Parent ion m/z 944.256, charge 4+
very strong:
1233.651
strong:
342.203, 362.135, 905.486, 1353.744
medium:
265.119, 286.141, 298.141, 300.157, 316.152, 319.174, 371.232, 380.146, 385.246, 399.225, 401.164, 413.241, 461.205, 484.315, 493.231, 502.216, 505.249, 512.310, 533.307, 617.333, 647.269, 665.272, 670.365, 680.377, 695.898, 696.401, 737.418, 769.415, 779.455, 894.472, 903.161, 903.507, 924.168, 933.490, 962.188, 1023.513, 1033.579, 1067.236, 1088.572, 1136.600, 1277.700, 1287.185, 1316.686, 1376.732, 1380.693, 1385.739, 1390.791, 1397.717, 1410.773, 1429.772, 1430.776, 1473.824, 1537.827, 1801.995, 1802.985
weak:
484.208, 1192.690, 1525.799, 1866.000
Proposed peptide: LLDAVDTYIPTPQRPIDKPFLM(ox)PIEDVFTISGR, 0.90
Calculated monoisotopic mass: 3772.9750 Da
Bond coverage: 13 of 32
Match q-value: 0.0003
From protein: Elongation factor Tu (tufB, A0A0K2G9S8)
Protein positions: 199-231
Taxon: Nitrospira moscoviensis
Precursor neutral mass: 3772.995 Da
Residues whose order the peaks leave open: L1-D3, D6-I9, P10-D17, K18-L21, D26-V27, T29-I30, S31-R33
Interpreted peaks: 265.119 [TY internal]; 286.141 [DAV internal]; 298.141 [VDT-H2O internal]; 300.157 [LDA internal]; 316.152 [VDT internal]; 319.174 [y3]; 342.203 [b3]; 362.135 [DTY-H2O internal]; 380.146 [DTY internal]; 385.246 [a4]; 399.225 [LDAV internal]; 413.241 [b4]; 484.315 [a5]; 493.231 [DTYI internal]; 505.249 [PFLM(ox) internal]; 512.310 [b5]; 533.307 [y5]; 617.333 [y11^2]; 680.377 [y6]; 894.472 [y8]; 924.168 [y24^3]; 933.490 [y16^2]; 1023.513 [y9]; 1136.600 [y10]; 1233.651 [y11]; 1316.686 [y12-CH4SO]; 1353.744 [y24-CH4SO^2]; 1376.732 [y24-H2O^2]; 1380.693 [y12]; 1385.739 [y24^2]; 1429.772 [y13-CH4SO]; 1430.776 [y13-CH4SO 13C]; 1801.995 [y16-CH4SO]; 1802.985 [y16-CH4SO 13C]; 1866.000 [y16]

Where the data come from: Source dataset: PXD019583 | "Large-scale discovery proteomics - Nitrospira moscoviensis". Species sampled: Nitrospira moscoviensis. The sample: strain: M-1; genome: NZ_CP011801.1; material: cells; medium: NOB mineral salts medium with nitrite; setting: membrane bioreactor, steady state; extract: membrane protein fraction (DDM solubilised). Cleaved with trypsin. Which instrument? Q Exactive.